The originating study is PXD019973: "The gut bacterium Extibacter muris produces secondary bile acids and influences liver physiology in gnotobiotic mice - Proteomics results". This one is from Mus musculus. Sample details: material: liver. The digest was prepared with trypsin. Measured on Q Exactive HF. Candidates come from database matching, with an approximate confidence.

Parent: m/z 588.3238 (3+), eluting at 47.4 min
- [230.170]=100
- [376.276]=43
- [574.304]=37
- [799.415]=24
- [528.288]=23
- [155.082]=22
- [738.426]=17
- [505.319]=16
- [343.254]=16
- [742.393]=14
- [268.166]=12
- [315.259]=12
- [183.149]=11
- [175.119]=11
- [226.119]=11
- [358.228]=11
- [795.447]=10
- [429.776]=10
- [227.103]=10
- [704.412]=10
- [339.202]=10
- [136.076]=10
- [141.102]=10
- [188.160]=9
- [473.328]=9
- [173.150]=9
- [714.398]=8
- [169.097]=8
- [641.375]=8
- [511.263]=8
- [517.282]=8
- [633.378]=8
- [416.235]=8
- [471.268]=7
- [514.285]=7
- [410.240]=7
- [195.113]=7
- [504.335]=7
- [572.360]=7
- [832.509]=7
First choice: PGLAAASPAPPEAQEK[+229.1629] - 99%
PTMs: a TMT 6/10/11-plex tag on K16 | Molecular formula: C75[13C]4H128N19[15N]O25 | Calculated monoisotopic mass: 1761.9464 Da | Matched intensity: 40% | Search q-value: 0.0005 | Source protein: Cytochrome c oxidase copper chaperone (Cox17, P56394) | Protein positions: 2-17 | Species: Mus musculus | Neutral mass: 1761.950 Da | Order taken from the database: P1-G2, A6-A9, P10-E12
Peaks accounted for:
b2	155.082
whole tag	230.170
b3	268.166
b4	339.202
y1	376.276
b5	410.240
y2	505.319
y7(2+)	514.285
y3	633.378
y4	704.412
Probably co-isolated: [+229.1629]-GETGPAGPAGPIGPAGAR (3+, m/z 587.99): y1 175.119, b2 416.235, y5 471.268, b3 517.282, y6 528.288, b4 574.304, y7 641.375, y8 738.426, b6 742.393, y9 795.447, b7 799.415